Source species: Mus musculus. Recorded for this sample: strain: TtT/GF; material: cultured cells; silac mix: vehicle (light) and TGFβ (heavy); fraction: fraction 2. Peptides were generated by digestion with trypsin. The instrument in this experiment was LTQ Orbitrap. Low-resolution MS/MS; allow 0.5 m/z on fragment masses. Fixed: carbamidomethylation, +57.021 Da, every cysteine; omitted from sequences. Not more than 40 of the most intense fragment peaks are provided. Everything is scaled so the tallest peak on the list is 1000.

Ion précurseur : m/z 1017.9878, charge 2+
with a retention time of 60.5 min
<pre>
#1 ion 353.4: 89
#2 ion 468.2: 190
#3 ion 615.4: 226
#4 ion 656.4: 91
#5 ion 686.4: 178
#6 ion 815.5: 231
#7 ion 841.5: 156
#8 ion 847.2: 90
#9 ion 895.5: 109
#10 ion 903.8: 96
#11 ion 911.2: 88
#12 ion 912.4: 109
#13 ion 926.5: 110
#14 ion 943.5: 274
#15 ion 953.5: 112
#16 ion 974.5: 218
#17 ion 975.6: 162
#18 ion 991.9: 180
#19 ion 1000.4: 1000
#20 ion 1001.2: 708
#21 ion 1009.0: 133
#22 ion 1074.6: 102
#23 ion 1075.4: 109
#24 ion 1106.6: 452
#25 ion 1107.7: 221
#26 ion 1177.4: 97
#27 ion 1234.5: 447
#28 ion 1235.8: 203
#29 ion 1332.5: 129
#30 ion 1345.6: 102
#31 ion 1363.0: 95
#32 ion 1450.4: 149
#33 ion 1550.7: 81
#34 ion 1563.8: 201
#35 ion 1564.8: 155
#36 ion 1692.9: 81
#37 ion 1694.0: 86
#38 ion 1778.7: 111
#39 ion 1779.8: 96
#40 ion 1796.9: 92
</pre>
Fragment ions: 353.4: y3 +ISK[Label:13C(6)] | 468.2: y4 +D | 615.4: y5 +F | 686.4: y6 +A | 815.5: y7 +E | 943.5: y8 +Q | 1106.6: y9 +Y | 1234.5: y11 +GA | 1563.8: y14 +NSQ | 1692.9: y15 +E | 847.2: y15^2 | 926.5: y8-NH3 | 1345.6: y12-NH3 | 656.4: b6-NH3 | 841.5: b8-NH3 | 912.4: b9-NH3 | 1075.4: b10-NH3 | 1550.7: b14-NH3 | 1778.7: b16-NH3 | 1009.0: prec-H2O^2 | 1107.7: y9 isotope | 1564.8: y14 isotope | 1694.0: y15 isotope | 1779.8: b16-NH3 isotope
Proposed peptide: QTIENSQGAYQEAFDISK[Label:13C(6)] - near certain
Precursor error: -1.3 ppm
Intensity explained: 53%
Backbone bonds with an ion: 10 of 17
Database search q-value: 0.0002
From protein: 14-3-3 protein theta (Ywhaq, P68254)
Protein positions: 140-157